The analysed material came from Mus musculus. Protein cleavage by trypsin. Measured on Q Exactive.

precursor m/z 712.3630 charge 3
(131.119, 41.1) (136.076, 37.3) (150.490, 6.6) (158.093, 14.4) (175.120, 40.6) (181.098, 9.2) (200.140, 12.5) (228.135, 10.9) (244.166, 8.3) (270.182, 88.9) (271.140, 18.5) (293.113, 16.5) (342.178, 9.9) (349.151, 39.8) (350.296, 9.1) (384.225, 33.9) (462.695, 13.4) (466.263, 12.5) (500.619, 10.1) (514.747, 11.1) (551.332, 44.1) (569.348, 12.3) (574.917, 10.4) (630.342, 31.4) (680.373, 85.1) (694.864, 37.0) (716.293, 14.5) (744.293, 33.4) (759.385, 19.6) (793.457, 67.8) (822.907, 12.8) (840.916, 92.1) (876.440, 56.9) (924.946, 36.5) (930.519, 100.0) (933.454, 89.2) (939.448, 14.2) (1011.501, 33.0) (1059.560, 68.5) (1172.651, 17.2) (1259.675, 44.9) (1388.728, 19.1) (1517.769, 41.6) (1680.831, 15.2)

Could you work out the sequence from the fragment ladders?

The precursor at m/z 712.3630 with charge 3+ has a neutral mass of 2134.067 Da.

y series | from C-terminus | start H2O + H+ (19.018):
y1 175.120: +156.102 = R
y ion 551.332: +376.212 = unidentified residues
y ion 680.373: +129.041 = E
y ion 793.457: +113.084 = L/I
y ion 930.519: +137.062 = H
y ion 1059.560: +129.041 = E
y ion 1172.651: +113.091 = L/I
y ion 1259.675: +87.024 = S
y ion 1388.728: +129.053 = E
y ion 1517.769: +129.041 = E
y ion 1680.831: +163.062 = Y
Step from the last y ion to MH+: 454.24 = unidentified residues

b series, read from the N-terminus, beginning at a proton (1.007):
b2 270.182: +269.175 = a gap, perhaps L/I + R
b3 384.225: +114.043 = N

The complement of y 1680.831 lies 71.03 from b 384.225: A

Together the steps give {269.175}NAYEESLEHLE{376.212}R, with each open stretch written as its mass. Mass does not tell L from I, so L stands for either.

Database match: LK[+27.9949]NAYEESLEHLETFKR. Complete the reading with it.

269.175: LK[+27.9949], 269.174 by calculation
376.212: TFK, 376.211 by calculation
Peptide mass: 2134.069 Da (calculated).

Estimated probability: 90%
Assigned peaks: 175.120 -> y1 | 551.332 -> y4 | 680.373 -> y5 | 793.457 -> y6 | 930.519 -> y7 | 1059.560 -> y8 | 1172.651 -> y9 | 1259.675 -> y10 | 630.342 -> y10(2+) | 1388.728 -> y11 | 694.864 -> y11(2+) | 1517.769 -> y12 | 759.385 -> y12(2+) | 1680.831 -> y13 | 840.916 -> y13(2+) | 876.440 -> y14(2+) | 933.454 -> y15(2+) | 1011.501 -> y16(2+) | 270.182 -> b2 | 384.225 -> b3 | 228.135 -> b4(2+) | 158.093 -> y1-17 | 924.946 -> y15-17(2+) | 271.140 -> internal-K[+27.9949]N | 293.113 -> internal-YE | 342.178 -> internal-K[+27.9949]NA | 349.151 -> internal-NAY | 136.076 -> Y immonium